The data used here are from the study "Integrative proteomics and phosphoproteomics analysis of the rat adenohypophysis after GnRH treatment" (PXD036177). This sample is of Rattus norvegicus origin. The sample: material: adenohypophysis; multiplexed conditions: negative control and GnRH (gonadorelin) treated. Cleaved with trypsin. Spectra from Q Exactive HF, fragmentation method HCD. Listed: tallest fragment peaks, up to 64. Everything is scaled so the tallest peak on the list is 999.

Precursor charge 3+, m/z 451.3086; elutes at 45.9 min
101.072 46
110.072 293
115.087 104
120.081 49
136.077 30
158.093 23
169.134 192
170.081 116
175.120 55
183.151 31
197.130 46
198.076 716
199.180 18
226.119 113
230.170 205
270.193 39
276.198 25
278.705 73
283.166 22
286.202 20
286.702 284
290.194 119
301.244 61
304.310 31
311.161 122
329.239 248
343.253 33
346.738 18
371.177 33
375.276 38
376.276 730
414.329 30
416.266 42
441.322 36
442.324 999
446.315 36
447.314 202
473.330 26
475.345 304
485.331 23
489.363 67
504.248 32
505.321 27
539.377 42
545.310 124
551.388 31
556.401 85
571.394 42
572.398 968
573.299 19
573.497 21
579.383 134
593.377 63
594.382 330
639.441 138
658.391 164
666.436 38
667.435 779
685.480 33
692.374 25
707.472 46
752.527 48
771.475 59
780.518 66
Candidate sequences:
1. [TMT6plex]-VLPQIPVK[TMT6plex] (prob. 0.99)
Modified residues: a TMT 6/10/11-plex tag on the N-terminus and a TMT 6/10/11-plex tag on K8
Calculated monoisotopic mass: 1350.9005 Da
Precursor error: +2.6 ppm
Explained intensity: 59%
Protein: N-acetylglucosamine-6-phosphate deacetylase (Amdhd2, Q5BJY6)
Position in protein: 121-128
Organism: Rattus norvegicus
Residues the ladder does not order: none
Ion assignments: y1 +K[TMT6plex] = 376.276; y2 +V = 475.345; y3 +P = 572.398; y3++ = 286.702; y4 +I = 685.480; b1 +[TMT6plex]-V = 329.239; b2 +L = 442.324; b3 +P = 539.377; b4 +Q = 667.435; b5 +I = 780.518; a1 = 301.244; a2 = 414.329; a4 = 639.441; a5 = 752.527; int PV-CO = 169.134; int PV = 197.130; int PQ = 226.119; imm. Q = 101.072; intact tag = 230.170